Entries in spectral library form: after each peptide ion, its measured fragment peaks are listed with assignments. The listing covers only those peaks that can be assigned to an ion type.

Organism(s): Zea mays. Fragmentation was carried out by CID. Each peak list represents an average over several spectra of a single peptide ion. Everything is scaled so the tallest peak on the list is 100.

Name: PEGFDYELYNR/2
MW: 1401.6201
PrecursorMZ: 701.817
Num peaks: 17
284.120 19 b3+
403.192 21 a4+
431.188 25 b4+
452.217 28 y3+
546.210 55 b5+
565.297 48 y4+
692.803 35 prec-H2O++
693.304 90 prec-NH3++
694.338 95 y5+
838.316 20 b7+
857.402 91 y6+
972.434 60 y7+
973.422 25 y7+ iso1
1119.494 23 y8+
1120.502 23 y8+ iso1
1176.512 100 y9+
1305.560 44 y10+
Est. probability: 99%

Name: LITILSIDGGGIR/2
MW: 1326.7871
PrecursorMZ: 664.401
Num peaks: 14
199.178 13 a2+
227.172 14 b2+
310.208 23 b3-H2O+
413.305 8 a4+
423.290 20 b4-H2O+
441.301 18 b4+
459.263 23 y5+
536.373 6 b5-H2O+
574.288 28 y6+
687.370 30 y7+
774.403 100 y8+
887.486 82 y9+
1000.569 24 y10+
1101.616 44 y11+
Est. probability: 99%

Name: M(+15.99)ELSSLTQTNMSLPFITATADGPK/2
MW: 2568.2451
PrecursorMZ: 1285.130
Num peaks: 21
390.162 40 b3+
546.215 22 b5-H2O+
659.324 34 y7+
677.321 20 b6+
743.343 17 y8-NH3+
760.370 79 y8+
778.361 27 b7+
779.355 17 b7+ iso1
823.396 23 y16-H2O++
873.457 14 y9+
906.418 29 b8+
1007.458 27 b9+
1117.572 84 y11+
1118.574 100 y11+ iso1
1230.650 28 y12+
1276.091 13 prec-H2O++
1276.609 12 prec-NH3++
1317.714 31 y13+
1434.645 25 b13-H2O+
1452.622 12 b13+
1549.703 13 b14+
Est. probability: 99%